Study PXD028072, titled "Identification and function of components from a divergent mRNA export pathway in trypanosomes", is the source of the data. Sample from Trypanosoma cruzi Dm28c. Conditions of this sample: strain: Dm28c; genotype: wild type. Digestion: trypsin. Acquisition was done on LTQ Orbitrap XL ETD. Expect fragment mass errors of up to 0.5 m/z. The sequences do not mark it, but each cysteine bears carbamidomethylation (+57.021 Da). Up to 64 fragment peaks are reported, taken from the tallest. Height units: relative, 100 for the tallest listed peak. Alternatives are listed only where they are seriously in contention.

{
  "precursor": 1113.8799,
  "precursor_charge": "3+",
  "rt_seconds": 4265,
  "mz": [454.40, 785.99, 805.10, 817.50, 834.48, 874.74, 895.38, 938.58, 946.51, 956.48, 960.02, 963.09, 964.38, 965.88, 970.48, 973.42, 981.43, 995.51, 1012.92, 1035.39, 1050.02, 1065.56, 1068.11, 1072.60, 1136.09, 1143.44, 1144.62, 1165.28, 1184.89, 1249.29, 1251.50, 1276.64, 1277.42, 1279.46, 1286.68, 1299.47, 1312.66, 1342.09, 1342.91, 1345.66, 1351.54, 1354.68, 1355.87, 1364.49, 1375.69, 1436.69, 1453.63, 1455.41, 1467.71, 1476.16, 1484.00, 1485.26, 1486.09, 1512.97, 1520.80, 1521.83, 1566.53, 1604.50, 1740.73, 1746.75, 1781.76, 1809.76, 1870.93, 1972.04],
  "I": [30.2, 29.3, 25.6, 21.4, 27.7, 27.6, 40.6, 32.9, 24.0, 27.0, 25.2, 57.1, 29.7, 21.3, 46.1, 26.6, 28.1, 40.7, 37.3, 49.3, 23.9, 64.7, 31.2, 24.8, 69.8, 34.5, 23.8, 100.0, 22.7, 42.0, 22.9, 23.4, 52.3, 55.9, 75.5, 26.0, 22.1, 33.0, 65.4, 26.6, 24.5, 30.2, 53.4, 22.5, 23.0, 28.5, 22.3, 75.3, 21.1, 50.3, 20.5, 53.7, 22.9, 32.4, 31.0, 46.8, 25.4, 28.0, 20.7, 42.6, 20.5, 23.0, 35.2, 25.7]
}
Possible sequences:
* NGVTVVAEGANMPTTTDATM[Oxidation]EFINAGVLFAPGK - tentative, 55%
Annotation:
mz,ion
1476.16,b29-H2O²⁺ or y29-H2O²⁺
1012.92,b11
1342.09,b14
1604.50,y32-H2O²⁺